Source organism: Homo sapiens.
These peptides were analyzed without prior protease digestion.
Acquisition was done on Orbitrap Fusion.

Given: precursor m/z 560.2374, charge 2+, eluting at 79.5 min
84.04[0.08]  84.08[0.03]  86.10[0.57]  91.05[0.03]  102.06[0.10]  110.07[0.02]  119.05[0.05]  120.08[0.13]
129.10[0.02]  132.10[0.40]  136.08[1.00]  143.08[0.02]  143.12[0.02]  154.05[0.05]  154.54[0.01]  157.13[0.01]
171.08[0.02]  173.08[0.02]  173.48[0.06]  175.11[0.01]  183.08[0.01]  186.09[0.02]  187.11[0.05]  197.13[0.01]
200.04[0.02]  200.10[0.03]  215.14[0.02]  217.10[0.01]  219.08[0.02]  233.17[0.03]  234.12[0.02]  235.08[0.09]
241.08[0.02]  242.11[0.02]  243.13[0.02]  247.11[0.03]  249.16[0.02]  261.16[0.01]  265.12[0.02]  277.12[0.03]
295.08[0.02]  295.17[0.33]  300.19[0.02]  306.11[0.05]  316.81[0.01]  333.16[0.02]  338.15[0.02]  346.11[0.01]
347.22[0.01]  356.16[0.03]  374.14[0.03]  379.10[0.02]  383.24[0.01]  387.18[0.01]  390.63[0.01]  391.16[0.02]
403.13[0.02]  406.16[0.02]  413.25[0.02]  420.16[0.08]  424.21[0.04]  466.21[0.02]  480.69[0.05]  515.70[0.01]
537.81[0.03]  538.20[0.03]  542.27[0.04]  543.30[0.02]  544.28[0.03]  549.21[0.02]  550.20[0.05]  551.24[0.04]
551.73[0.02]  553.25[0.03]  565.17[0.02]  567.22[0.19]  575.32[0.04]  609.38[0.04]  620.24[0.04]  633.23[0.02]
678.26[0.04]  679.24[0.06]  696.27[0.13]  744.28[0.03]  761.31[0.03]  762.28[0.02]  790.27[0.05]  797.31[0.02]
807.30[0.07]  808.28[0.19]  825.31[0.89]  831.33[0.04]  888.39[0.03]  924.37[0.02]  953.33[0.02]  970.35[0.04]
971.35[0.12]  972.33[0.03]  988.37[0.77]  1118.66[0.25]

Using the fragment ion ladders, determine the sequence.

From precursor m/z 560.2374 and charge 2+, the neutral mass comes to 1118.460 Da.

For the y series, read from the C-terminus and start from water plus a proton (19.018):
y1 132.10: +113.08 = L/I
y2 295.17: +163.07 = Y
y3 424.21: +129.04 = E
y4 553.25: +129.04 = E
From: last y ion; to: whole peptide (MH+); difference: 566.22 = residues not identified by this step

b-ion series, N-terminus onward, starting at 1.007 (a proton):
b2 235.08: +234.07 = possibly M(+15.99) + S
b3 306.11: +71.03 = A
b4 420.16: +114.05 = N
b5 567.22: +147.06 = F
b6 696.27: +129.05 = E
b7 825.31: +129.04 = E
b8 988.37: +163.06 = Y
From the last b ion to the whole peptide (MH+ - H2O): 113.09 = L/I

So far the sequence reads {234.07}ANFEEYL, with masses in place of the unread parts. Mass does not tell L from I, so L stands for either.

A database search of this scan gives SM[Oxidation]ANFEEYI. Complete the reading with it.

234.07: SM[Oxidation], 234.067 by calculation
Total: 1118.459 Da calculated, 1118.460 Da from the precursor.

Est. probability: 0.99
Assigned peaks:
E-H2O immonium	84.04
L/I immonium	86.10
E immonium	102.06
F immonium	120.08
y1	132.10
Y immonium	136.08
b2-CH4SO	171.08
int. AN	186.09
int. M[Oxidation]A	219.08
b2	235.08
b3-CH4SO	242.11
int. FE	277.12
y2	295.17
b3	306.11
int. ANF	333.16
b4-CH4SO	356.16
int. NFE	391.16
b4-NH3	403.13
int. FEE	406.16
b4	420.16
y3	424.21
b5-H2O	549.21
b5-NH3	550.20
precursor-H2O^2	551.24
precursor-NH3^2	551.73
y4	553.25
b5	567.22
b6-H2O	678.26
b6-NH3	679.24
b6	696.27
b7-CH4SO	761.31
b7-H2O	807.30
b7-NH3	808.28
b7	825.31
b8-CH4SO	924.37
b8-H2O	970.35
b8-NH3	971.35
b8	988.37